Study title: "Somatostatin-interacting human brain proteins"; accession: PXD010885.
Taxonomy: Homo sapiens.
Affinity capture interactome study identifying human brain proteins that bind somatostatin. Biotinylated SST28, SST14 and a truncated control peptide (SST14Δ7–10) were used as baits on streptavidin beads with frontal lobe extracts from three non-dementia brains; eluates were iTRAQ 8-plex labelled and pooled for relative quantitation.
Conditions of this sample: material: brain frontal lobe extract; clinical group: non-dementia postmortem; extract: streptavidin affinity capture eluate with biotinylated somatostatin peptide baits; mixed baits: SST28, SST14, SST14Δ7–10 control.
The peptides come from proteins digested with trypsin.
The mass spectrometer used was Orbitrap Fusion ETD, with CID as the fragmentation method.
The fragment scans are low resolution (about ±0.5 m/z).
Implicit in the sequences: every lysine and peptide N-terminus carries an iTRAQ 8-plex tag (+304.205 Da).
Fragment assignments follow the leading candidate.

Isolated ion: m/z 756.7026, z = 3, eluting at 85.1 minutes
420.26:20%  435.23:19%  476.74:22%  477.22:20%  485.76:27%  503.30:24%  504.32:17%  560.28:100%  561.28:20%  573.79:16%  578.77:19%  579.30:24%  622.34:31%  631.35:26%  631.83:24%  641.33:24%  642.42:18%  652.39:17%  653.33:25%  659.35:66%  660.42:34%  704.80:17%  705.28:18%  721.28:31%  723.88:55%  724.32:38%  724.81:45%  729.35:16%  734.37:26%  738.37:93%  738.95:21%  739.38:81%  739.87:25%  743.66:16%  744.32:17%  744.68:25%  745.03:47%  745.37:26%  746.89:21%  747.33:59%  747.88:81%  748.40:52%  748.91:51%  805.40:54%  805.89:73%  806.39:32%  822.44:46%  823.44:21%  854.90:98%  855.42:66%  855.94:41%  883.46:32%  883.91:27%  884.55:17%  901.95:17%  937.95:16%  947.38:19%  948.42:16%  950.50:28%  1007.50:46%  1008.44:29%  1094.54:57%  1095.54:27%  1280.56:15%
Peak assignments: y5 503.30, y6 560.28, y7 659.35, y8 822.44, y9 950.50, y10 1007.50, y11 1094.54, y12 1280.56, b1 420.26, b9++ 631.35, b11++ 723.88, b12++ 805.40, b13++ 854.90, b14++ 883.46, b16++ 947.38, y6 isotope 561.28, y7 isotope 660.42, y8 isotope 823.44, y10 isotope 1008.44, y11 isotope 1095.54
Sequences that fit:
#1 N[+0.9840]AHSATTWSGQYVGGAEAR, high, 98%
Mods: deamidation on N1; Calculated mass: 2267.0874 Da; Matched intensity: 37%